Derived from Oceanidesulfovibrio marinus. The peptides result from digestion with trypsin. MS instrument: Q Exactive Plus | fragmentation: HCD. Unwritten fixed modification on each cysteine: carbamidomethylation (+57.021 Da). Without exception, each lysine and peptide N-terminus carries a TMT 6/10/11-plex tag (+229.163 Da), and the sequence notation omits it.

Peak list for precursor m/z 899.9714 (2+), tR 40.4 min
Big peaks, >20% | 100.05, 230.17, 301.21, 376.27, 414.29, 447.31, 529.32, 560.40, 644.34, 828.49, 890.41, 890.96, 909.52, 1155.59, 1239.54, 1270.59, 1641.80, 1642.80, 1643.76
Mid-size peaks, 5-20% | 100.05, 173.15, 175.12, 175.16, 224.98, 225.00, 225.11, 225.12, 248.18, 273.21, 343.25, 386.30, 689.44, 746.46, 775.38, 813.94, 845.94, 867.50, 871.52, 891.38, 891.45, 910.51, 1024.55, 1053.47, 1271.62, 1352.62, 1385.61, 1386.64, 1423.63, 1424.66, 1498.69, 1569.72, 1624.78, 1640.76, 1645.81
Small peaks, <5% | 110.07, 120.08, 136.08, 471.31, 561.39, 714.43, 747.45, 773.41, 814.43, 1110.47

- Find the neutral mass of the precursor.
  Neutral mass = 2 × (m/z − 1.00728) = 1797.928 Da.

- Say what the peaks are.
  376.27 y(1) +K; 447.31 y(2) +A; 560.40 y(3) +L; 343.25 b(1) +L; 471.31 b(2) +Q; 1239.54 b(8); 1352.62 b(9) +L; 890.96 p-H2O 2+; 891.45 p-NH3 2+; 120.08 immonium F; 230.17 whole tag

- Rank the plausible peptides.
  {"LQCDDCFALAK": "strong, 90%"}

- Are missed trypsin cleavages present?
  No, none.